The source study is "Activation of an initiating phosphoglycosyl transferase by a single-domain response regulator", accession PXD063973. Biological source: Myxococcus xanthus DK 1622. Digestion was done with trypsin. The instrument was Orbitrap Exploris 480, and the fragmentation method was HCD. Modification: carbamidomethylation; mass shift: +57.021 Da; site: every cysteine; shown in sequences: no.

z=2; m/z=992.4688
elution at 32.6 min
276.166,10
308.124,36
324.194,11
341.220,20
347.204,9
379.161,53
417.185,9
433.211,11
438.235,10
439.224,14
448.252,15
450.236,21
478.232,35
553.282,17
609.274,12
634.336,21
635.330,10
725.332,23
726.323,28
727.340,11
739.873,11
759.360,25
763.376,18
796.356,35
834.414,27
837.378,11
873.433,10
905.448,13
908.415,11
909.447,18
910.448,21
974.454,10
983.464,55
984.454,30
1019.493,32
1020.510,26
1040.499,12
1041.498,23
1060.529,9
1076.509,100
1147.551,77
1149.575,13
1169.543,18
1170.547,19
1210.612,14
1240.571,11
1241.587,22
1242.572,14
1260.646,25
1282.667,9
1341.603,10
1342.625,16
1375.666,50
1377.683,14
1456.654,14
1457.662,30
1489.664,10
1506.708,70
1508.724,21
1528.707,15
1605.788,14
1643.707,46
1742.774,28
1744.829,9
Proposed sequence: SGYAVMDLAGNAAEWTATR
Reliability: 0.99
Also possible: -
Mods: none | Formula: C85H130N24O29S | Monoisotopic mass: 1982.9156 Da | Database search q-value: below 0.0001 | Species: Myxococcus xanthus | Order not fixed by the main ion series: S1-Y3, T18-R19
Explained peaks: 276.166 = y(2) | 308.124 = b(3) | 347.204 = y(3) | 379.161 = b(4) | 448.252 = y(4) | 450.236 = a(5) | 478.232 = b(5) | 609.274 = b(6) | 634.336 = y(5) | 763.376 = y(6) | 834.414 = y(7) | 837.378 = b(8) | 905.448 = y(8) | 908.415 = b(9) | 983.464 = parent-18^2 | 1019.493 = y(9) | 1076.509 = y(10) | 1147.551 = y(11) | 1260.646 = y(12) | 1375.666 = y(13) | 1489.664 = y(14)-17 | 1506.708 = y(14) | 1605.788 = y(15)